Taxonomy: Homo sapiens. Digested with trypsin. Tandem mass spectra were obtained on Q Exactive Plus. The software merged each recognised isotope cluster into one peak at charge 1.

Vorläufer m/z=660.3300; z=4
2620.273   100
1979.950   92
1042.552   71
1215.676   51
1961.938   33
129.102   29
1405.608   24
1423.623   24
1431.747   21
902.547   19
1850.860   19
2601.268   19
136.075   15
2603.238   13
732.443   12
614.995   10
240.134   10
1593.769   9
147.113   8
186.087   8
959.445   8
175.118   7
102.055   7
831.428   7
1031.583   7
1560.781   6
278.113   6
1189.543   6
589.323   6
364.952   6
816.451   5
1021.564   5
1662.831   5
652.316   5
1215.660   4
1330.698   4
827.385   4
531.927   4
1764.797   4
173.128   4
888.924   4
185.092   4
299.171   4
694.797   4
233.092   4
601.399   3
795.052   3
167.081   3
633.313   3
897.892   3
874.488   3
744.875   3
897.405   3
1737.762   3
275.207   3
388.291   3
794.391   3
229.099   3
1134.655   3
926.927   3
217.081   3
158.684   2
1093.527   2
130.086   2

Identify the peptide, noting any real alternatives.
EKEKPSYDTETDPSEGLMNVLKK
Probability correct: 99%

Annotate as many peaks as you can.
y1	147.11
y2	275.21
y3	388.29
y5	601.40
y6	732.44
y8	902.55
y9	1031.58
y11	1215.68
y12	1330.70
y13	1431.75
y14	1560.78
y15(2+)	831.43
y16(2+)	888.92
y21(3+)	794.39
b12	1423.62
y1-H2O	129.10
y1-NH3	130.09
b2-H2O	240.13
b3-H2O(2+)	185.09
b8-H2O	959.45
b10-H2O	1189.54
b12-H2O	1405.61
a1	102.06
imm Y	136.08

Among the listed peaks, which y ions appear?
y1, y2, y3, y5, y6, y8, y9, y11, y12, y13, y14, y15, y16 and y21.

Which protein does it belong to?
Calcyclin-binding protein (CACYBP, Q9HB71), residues 175 to 197.